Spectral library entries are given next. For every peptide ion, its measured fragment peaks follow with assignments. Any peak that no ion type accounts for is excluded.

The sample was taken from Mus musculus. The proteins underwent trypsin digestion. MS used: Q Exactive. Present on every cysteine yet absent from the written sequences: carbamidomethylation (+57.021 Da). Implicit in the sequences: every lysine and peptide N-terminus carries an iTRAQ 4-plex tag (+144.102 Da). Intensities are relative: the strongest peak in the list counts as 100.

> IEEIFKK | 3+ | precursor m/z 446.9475
120.081 ... 20 imm(F); 145.108 ... 53 whole tag; 230.198 ... 6 a1+; 258.193 ... 7 b1+; 291.215 ... 100 y1+; 355.744 ... 11 y3++; 372.176 ... 9 EEI internal; 387.236 ... 11 b2+; 412.286 ... 15 y4++; 467.802 ... 6 y5-H2O++;
476.808 ... 12 y5++; 516.279 ... 13 b3+; 532.324 ... 11 y6-H2O++; 541.329 ... 22 y6++; 563.412 ... 9 y2+; 629.364 ... 4 b4+; 710.481 ... 13 y3+; 823.566 ... 5 y4+; 952.607 ... 4 y5+
Confidence: confident

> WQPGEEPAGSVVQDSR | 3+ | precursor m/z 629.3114
102.055 ... 17 imm(E); 141.102 ... 30 PA-CO internal; 145.108 ... 69 whole tag; 158.093 ... 16 y1-NH3+; 169.097 ... 23 PA internal; 175.119 ... 84 y1+; 226.119 ... 24 QP internal; 262.151 ... 95 y2+; 284.124 ... 14 PGE internal; 331.189 ... 30 b1+;
377.178 ... 16 y3+; 413.165 ... 13 PGEE internal; 431.252 ... 14 a2+; 459.247 ... 100 b2+; 505.236 ... 24 y4+; 604.305 ... 62 y5+; 613.320 ... 17 b4+; 703.373 ... 20 y6+; 742.365 ... 34 b5+; 790.402 ... 16 y7+;
847.427 ... 76 y8+; 871.408 ... 54 b6+; 918.465 ... 43 y9+; 1015.517 ... 44 y10+
Confidence: confident

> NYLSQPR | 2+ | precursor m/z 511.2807
112.087 ... 8 imm(R-NH3); 136.076 ... 5 imm(Y); 145.108 ... 28 whole tag; 158.092 ... 15 y1-NH3+; 175.119 ... 39 y1+; 216.098 ... 4 SQ internal; 231.157 ... 12 a1+; 255.145 ... 86 y2-NH3+; 259.152 ... 43 b1+; 272.171 ... 33 y2+;
277.154 ... 5 YL internal; 383.203 ... 6 y3-NH3+; 394.220 ... 10 a2+; 400.229 ... 8 y3+; 422.215 ... 29 b2+; 487.262 ... 45 y4+; 502.767 ... 12 prec-NH3++; 507.306 ... 11 a3+; 535.300 ... 22 b3+; 600.346 ... 48 y5+;
604.321 ... 21 b4-H2O+; 622.332 ... 9 b4+; 732.380 ... 10 b5-H2O+; 750.390 ... 9 b5+; 763.408 ... 100 y6+
Confidence: confident

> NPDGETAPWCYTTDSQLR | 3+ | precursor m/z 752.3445
133.043 ... 38 imm(C(cam)); 136.076 ... 92 imm(Y); 145.109 ... 95 whole tag; 158.092 ... 18 y1-NH3+; 159.092 ... 56 imm(W); 175.119 ... 97 y1+; 259.152 ... 81 b1+; 416.261 ... 20 y3+; 444.170 ... 27 PWC internal; 471.232 ... 38 b3+;
503.294 ... 100 y4+; 528.254 ... 33 b4+; 618.321 ... 32 y5+; 657.295 ... 50 b5+; 719.369 ... 55 y6+; 740.334 ... 59 b6-H2O+; 758.342 ... 44 b6+; 811.370 ... 57 b7-H2O+; 820.414 ... 73 y7+; 829.382 ... 70 b7+;
983.476 ... 91 y8+; 1112.523 ... 18 b9+; 1143.507 ... 81 y9+
Confidence: confident

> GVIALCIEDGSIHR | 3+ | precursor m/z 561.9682
102.055 ... 3 imm(E); 110.071 ... 11 imm(H); 133.043 ... 27 imm(C(cam)); 145.108 ... 9 whole tag; 158.092 ... 2 y1-NH3+; 175.119 ... 22 y1+; 202.130 ... 3 b1+; 246.127 ... 10 LC-CO internal; 273.204 ... 7 a2+; 274.122 ... 3 LC internal;
285.161 ... 2 y5++; 295.151 ... 7 y2-NH3+; 301.199 ... 21 b2+; 312.178 ... 10 y2+; 386.289 ... 9 a3+; 398.191 ... 3 y7-H2O++; 414.283 ... 40 b3+; 425.262 ... 5 y3+; 457.326 ... 4 a4+; 485.321 ... 100 b4+;
512.294 ... 4 y4+; 552.289 ... 4 y5-NH3+; 569.316 ... 47 y5+; 570.409 ... 4 a5+; 598.405 ... 34 b5+; 684.343 ... 32 y6+; 730.442 ... 5 a6+; 758.436 ... 10 b6+; 795.375 ... 13 y7-H2O+; 813.386 ... 41 y7+;
926.470 ... 16 y8+; 1086.502 ... 5 y9+
Confidence: confident

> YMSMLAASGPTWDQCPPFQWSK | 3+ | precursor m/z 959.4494
101.071 ... 12 imm(Q); 120.081 ... 41 imm(F); 133.043 ... 16 imm(C(cam)); 136.076 ... 46 imm(Y); 145.108 ... 41 whole tag; 159.092 ... 80 imm(W); 171.113 ... 15 PT-CO internal; 181.097 ... 11 PT-H2O internal; 199.107 ... 14 PT internal; 216.097 ... 15 ASG internal;
217.134 ... 18 PF-CO internal; 245.128 ... 16 PF internal; 291.215 ... 86 y1+; 308.172 ... 27 b1+; 342.180 ... 13 PPF internal; 373.188 ... 23 PFQ internal; 378.247 ... 71 y2+; 439.214 ... 14 b2+; 470.239 ... 30 PPFQ internal; 500.213 ... 14 PTWD internal;
508.235 ... 46 b3-H2O+; 517.282 ... 41 y7++; 526.244 ... 59 b3+; 564.326 ... 60 y3+; 629.286 ... 27 a4+; 639.275 ... 64 b4-H2O+; 657.285 ... 66 b4+; 675.359 ... 28 y4-NH3+; 692.382 ... 21 y4+; 770.370 ... 90 b5+;
841.407 ... 74 b6+; 912.443 ... 29 b7+; 936.506 ... 48 y6+; 1033.560 ... 100 y7+
Confidence: confident